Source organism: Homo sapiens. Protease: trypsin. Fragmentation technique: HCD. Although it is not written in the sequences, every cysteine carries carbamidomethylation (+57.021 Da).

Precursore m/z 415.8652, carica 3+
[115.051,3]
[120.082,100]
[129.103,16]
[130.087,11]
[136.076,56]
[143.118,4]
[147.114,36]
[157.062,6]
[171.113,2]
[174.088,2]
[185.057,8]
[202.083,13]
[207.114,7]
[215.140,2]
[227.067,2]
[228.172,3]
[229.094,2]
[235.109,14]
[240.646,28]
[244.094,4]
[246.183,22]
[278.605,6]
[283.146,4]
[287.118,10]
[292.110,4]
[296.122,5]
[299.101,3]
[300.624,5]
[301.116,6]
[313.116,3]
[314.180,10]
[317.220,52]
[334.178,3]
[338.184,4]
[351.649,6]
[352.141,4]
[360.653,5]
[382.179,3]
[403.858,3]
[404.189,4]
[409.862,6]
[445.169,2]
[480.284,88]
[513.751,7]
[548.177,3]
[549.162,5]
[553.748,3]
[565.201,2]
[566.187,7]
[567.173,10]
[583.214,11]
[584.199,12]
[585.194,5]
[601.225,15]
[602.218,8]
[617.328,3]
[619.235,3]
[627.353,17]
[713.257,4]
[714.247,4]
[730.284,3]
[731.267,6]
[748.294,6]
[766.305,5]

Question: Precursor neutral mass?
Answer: Using (m/z − 1.00728) × 3, the mass is 1244.574 Da.

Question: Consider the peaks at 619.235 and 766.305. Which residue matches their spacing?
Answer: The step is 147.070; phenylalanine (F) has residue mass 147.068 and matches it.

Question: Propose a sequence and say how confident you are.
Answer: SNNESSFYAVK [0.99]

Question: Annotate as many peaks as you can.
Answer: y1+ = 147.114; y2+ = 246.183; y3+ = 317.220; y4+ = 480.284; y4++ = 240.646; y5+ = 627.353; y5++ = 314.180; b2+ = 202.083; b4+ = 445.169; b6+ = 619.235; b7+ = 766.305; y1-H2O+ = 129.103; y1-NH3+ = 130.087; y2-H2O+ = 228.172; y9-H2O++ = 513.751; b2-NH3+ = 185.057; b3-NH3+ = 299.101; b6-H2O+ = 601.225; b7-H2O+ = 748.294; a2+ = 174.088; parent-H2O+++ = 409.862; internal-AV-CO = 143.118; internal-AV = 171.113; internal-SF-CO = 207.114; internal-NN = 229.094; internal-SF = 235.109; internal-NE = 244.094; internal-YAV = 334.178; internal-FYA = 382.179; imm. F = 120.082; imm. Y = 136.076

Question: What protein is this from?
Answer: Pre-mRNA-processing factor 39 (PRPF39, Q86UA1), residues 487 to 497.

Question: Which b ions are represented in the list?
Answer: b2, b4, b6 and b7.